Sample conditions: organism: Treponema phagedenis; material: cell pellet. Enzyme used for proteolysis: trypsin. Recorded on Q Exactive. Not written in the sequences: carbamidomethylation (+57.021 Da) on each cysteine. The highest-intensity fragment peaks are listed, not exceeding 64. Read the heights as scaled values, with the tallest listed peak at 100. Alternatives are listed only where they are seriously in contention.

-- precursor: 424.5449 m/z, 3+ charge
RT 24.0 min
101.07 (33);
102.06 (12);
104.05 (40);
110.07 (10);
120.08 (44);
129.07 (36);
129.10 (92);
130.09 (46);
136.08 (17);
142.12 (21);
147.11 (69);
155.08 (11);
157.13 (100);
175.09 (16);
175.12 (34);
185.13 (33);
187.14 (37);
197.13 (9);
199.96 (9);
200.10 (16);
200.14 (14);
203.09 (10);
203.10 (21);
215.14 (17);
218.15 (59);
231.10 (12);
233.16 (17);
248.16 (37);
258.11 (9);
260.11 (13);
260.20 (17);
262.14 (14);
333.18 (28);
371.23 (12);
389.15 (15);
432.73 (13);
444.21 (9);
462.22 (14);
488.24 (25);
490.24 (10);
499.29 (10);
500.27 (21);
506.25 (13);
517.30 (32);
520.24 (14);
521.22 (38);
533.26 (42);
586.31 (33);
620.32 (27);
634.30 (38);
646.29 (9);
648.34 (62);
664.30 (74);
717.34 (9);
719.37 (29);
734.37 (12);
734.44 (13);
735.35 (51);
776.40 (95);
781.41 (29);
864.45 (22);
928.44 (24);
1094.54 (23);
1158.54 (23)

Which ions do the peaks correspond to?
y1-H2O: 129.10
y1: 147.11
y1-NH3: 130.09
imm(F): 120.08
imm(M): 104.05
a2: 187.14
y2: 248.16
y6: 781.41
y7: 928.44
y9: 1158.54
y9-CH4SO: 1094.54
y7-CH4SO: 864.45
b2: 215.14
y8-H2O 2+: 520.24
y4: 506.25
imm(E): 102.06
b2-H2O: 197.13

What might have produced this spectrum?
LTEM(+15.99)FKEETK (prob. 99%)
Looks chimeric with: AGAMQEIK/2 at m/z 424.22, with b2 129.07, b3 200.10, y2 260.20, y4 517.30, y5 648.34, y6 719.37, y7 776.40